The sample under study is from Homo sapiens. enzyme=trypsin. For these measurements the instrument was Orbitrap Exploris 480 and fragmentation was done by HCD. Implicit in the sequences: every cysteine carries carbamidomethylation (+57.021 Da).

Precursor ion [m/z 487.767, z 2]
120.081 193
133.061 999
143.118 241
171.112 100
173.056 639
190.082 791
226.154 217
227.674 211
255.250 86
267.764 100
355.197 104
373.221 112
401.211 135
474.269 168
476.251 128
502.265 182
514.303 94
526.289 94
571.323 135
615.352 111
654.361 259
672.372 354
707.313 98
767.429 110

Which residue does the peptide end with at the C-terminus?
Asparagine (N)

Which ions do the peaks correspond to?
y1 +N = 133.061 | y2 +G = 190.082 | b4 = 355.197 | b5 +F = 502.265 | b6 +I = 615.352 | b7 +G = 672.372 | y2-NH3 = 173.056 | b7-H2O = 654.361 | a2 = 171.112 | a5 = 474.269 | int(PVGFI) = 514.303 | int(PVGFIG) = 571.323 | immonium F = 120.081

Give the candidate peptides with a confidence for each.
TPVGFIGLGN, firm

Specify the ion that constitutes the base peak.
That peak, m/z 133.061, is y1: the last residue (N), charge 1+.